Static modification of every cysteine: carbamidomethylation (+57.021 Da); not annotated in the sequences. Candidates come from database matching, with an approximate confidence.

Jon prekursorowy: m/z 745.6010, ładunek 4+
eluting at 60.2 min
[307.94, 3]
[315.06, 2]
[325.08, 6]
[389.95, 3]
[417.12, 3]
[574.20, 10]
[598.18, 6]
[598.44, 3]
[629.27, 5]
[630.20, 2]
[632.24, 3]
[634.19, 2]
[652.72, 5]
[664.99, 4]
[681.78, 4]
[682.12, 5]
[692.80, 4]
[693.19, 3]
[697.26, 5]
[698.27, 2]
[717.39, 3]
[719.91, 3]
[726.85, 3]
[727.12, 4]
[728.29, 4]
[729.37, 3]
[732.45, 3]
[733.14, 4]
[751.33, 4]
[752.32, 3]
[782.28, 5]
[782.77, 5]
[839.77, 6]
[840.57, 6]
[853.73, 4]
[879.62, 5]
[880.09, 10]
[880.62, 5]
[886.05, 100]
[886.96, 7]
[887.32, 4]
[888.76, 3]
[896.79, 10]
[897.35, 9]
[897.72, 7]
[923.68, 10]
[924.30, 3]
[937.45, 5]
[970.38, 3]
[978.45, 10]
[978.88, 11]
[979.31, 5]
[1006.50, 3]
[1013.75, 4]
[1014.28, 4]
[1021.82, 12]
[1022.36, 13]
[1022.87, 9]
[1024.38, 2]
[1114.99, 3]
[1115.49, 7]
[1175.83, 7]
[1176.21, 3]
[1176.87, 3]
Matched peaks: 325.08 is b3, 629.27 is y6, 630.20 is y6 M+1, 751.33 is b7, 880.09 is y23-H2O+++ or y23-NH3+++, 886.05 is y23+++, 896.79 is y16++, 923.68 is y24+++, 937.45 is b8, 978.88 is y17++, 1006.50 is b9-H2O, 1022.36 is y18++, 1024.38 is b9, 1114.99 is y19++, 1176.21 is b20++
Putative IDs: {"NPIPPTMWSYNDAVQDDKYDPDAAKK": "good, 90%"}
Calculated mass: 2978.3756 Da; Error: -0.2 ppm; Backbone bonds with an ion: 7 of 25; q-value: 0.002; Observed mass: 2978.375 Da; Order taken from the database: N1-P2, P4-M7, N11-D20, P21-K26

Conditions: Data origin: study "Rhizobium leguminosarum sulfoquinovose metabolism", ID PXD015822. Sample organism: Rhizobium cf. leguminosarum. The sample: material: whole cell lysate; treatment: sulfoquinovose. enzyme=trypsin. Run on LTQ Orbitrap Elite, fragmented with CID. Low-resolution MS/MS; allow 0.5 m/z on fragment masses.